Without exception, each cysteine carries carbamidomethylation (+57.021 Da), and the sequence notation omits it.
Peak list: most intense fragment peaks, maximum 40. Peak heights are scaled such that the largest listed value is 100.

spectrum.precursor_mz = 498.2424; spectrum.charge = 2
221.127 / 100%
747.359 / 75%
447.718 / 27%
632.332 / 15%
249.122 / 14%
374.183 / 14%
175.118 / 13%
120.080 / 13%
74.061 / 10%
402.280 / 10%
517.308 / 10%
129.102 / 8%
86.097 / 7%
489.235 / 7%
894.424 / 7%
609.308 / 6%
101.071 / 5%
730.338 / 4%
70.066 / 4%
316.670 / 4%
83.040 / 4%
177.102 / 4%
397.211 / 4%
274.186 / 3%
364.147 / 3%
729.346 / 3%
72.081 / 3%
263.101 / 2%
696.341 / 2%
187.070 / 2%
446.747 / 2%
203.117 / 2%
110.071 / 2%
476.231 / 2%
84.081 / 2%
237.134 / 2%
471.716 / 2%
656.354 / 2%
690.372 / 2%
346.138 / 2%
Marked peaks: 175.118: y1 | 274.186: y2 | 402.280: y3 | 517.308: y4 | 632.332: y5 | 316.670: y5²⁺ | 747.359: y6 | 374.183: y6²⁺ | 894.424: y7 | 447.718: y7²⁺ | 249.122: b2 | 364.147: b3 | 729.346: y6-H2O | 730.338: y6-NH3 | 346.138: b3-H2O | 74.061: a1 | 221.127: a2 | 489.235: precursor-H2O²⁺ | 263.101: FD internal | 72.081: Imm-V | 84.081: Imm-K-NH3 | 120.080: Imm-F
Putative IDs: {"TFDDDKVR": 0.99}
Mods: none; Bonds covered: 7 of 7; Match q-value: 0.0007; Neutral mass: 994.470 Da

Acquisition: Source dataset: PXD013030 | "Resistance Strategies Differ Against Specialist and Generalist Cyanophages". Experimental condition: organism: Synechococcus; treatment: cyanophage infection. The protease used was trypsin. Mass spectrometer Q Exactive, fragmentation HCD.